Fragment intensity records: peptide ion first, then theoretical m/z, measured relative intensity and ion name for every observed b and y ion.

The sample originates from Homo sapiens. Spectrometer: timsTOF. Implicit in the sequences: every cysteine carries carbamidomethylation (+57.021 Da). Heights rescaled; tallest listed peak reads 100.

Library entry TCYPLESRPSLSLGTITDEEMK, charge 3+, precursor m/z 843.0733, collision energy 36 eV
262.086=24%[b2] 407.196=42%[y3] 425.149=62%[b3] 483.726=39%[y8(2+)] 504.234=78%[b8(2+)] 522.202=30%[b4]
536.238=29%[y4] 635.286=52%[b5] 651.265=42%[y5] 652.819=61%[b11(2+)] 696.335=32%[b12(2+)] 752.313=40%[y6]
760.879=100%[y14(2+)] 764.328=33%[b6] 831.911=31%[b15(2+)] 838.930=56%[y15(2+)] 865.397=21%[y7] 882.446=40%[y16(2+)]
888.453=65%[b16(2+)] 946.967=47%[y17(2+)] 966.445=51%[y8] 1003.509=63%[y18(2+)] 1007.461=17%[b8] 1023.466=33%[y9]
1052.036=82%[y19(2+)] 1133.567=53%[y20(2+)] 1136.550=24%[y10] 1191.054=40%[b21(2+)] 1191.546=41%[b10]

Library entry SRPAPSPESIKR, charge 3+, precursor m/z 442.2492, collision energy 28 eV
298.661=58%[b6(2+)] 303.214=27%[y2] 341.193=44%[b3] 365.216=66%[y6(2+)] 412.230=73%[b4] 416.298=5%[y3]
503.330=100%[y4] 509.283=38%[b5] 596.315=78%[b6] 632.373=43%[y5] 693.368=48%[b7] 729.425=64%[y6]
816.457=32%[y7] 822.410=15%[b8]

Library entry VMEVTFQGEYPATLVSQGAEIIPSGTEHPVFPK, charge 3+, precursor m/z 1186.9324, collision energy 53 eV
360.159=95%[b3] 459.227=73%[b4] 707.343=50%[b6] 811.433=95%[y15(2+)] 1188.134=100%[y23(2+)] 1195.611=28%[y11]
1678.880=24%[y16]

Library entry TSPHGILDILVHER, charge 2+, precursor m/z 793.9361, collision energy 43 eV
423.199=38%[b4] 441.220=82%[y3] 480.220=80%[b5] 540.289=37%[y4] 593.304=40%[b6] 653.373=100%[y5]
706.388=74%[b7] 766.457=47%[y6] 821.415=58%[b8] 881.484=77%[y7] 934.499=38%[b9] 994.568=89%[y8]
1107.652=29%[y9] 1164.674=21%[y10] 1301.732=21%[y11]

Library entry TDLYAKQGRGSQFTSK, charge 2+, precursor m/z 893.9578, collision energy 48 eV
877.441=29%[b8] 910.474=62%[y8] 967.496=100%[y9] 1223.649=59%[y11] 1294.686=35%[y12] 1457.750=6%[y13]

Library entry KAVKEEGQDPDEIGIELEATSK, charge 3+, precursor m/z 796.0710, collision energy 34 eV
234.145=74%[y2] 493.251=76%[b9(2+)] 535.272=44%[y5] 758.872=89%[y14(2+)] 777.399=11%[y7] 947.504=100%[y9]
1060.589=35%[y10] 1189.631=48%[y11]

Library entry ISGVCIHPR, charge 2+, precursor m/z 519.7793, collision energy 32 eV
201.123=73%[b2] 272.172=58%[y2] 409.231=44%[y3] 522.315=39%[y4] 682.345=43%[y5] 767.387=7%[b7]
781.414=46%[y6] 838.435=80%[y7] 864.440=100%[b8] 925.467=19%[y8]

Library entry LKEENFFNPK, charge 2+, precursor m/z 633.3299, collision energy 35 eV
242.186=87%[b2] 244.166=44%[y2] 358.208=46%[y3] 500.271=22%[b4] 505.277=55%[y4] 614.314=60%[b5]
652.345=7%[y5] 761.383=25%[b6] 766.388=59%[y6] 895.431=100%[y7] 1022.494=31%[b8] 1024.473=19%[y8]

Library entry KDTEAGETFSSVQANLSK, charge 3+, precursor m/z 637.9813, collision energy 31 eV
244.129=11%[b2] 330.687=21%[y6(2+)] 345.177=9%[b3] 347.229=36%[y3] 474.219=19%[b4] 490.222=36%[b9(2+)]
532.309=57%[y5] 533.738=33%[b10(2+)] 545.257=26%[b5] 602.278=24%[b6] 660.367=100%[y6] 726.336=10%[b14(2+)]
731.321=29%[b7] 759.436=27%[y7] 832.368=28%[b8] 839.900=44%[b16(2+)] 846.468=27%[y8] 883.416=27%[b17(2+)]
892.421=40%[y17(2+)] 933.500=36%[y9] 979.437=11%[b9]

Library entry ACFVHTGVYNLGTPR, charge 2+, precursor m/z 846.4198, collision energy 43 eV
615.271=84%[b5] 716.318=79%[b6] 820.431=16%[y7] 872.408=100%[b8] 976.521=100%[y9] 1077.569=78%[y10]
1214.628=97%[y11]

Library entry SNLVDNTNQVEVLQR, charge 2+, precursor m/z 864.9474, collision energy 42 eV
202.082=15%[b2] 303.178=34%[y2] 315.166=100%[b3] 414.235=66%[b4] 416.262=77%[y3] 515.330=72%[y4]
529.262=36%[b5] 643.305=25%[b6] 644.373=100%[y5] 743.441=61%[y6] 744.352=42%[b7] 871.500=55%[y7]
985.543=47%[y8] 986.454=40%[b9] 1085.522=19%[b10] 1086.590=22%[y9] 1200.633=24%[y10] 1214.565=18%[b11]
1315.660=34%[y11] 1414.729=23%[y12] 1426.717=24%[b13] 1527.812=21%[y13]

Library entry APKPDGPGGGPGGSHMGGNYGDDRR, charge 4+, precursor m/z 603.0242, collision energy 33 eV
297.192=100%[b3] 331.220=54%[y2] 389.198=39%[b9(2+)] 446.247=42%[y3] 505.226=49%[y9(2+)] 509.272=72%[b5]
523.257=70%[b13(2+)] 566.293=22%[b6] 570.746=46%[y10(2+)] 618.295=74%[y5] 639.276=89%[y11(2+)] 682.792=70%[y12(2+)]
720.367=64%[b8] 739.813=58%[y14(2+)] 777.389=47%[b9] 788.339=71%[y15(2+)] 816.850=44%[y16(2+)] 834.410=46%[b10]
845.361=91%[y17(2+)] 873.872=39%[y18(2+)] 896.397=43%[b20(2+)] 922.398=16%[y19(2+)] 950.909=43%[y20(2+)] 1008.422=32%[y21(2+)]
1009.445=55%[y9]

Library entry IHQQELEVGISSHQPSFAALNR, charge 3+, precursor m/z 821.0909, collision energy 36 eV
636.310=34%[b5] 792.418=100%[y15(2+)] 856.939=65%[y16(2+)] 875.473=45%[y8] 878.437=42%[b7] 1106.061=32%[y20(2+)]
1140.591=7%[y10] 1321.675=17%[b12]

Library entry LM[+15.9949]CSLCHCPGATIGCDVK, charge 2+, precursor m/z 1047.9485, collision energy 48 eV
361.208=7%[y3] 521.239=100%[y4] 578.260=54%[y5] 691.344=79%[y6] 792.392=24%[y7] 1017.503=54%[y10]
1474.624=65%[y13]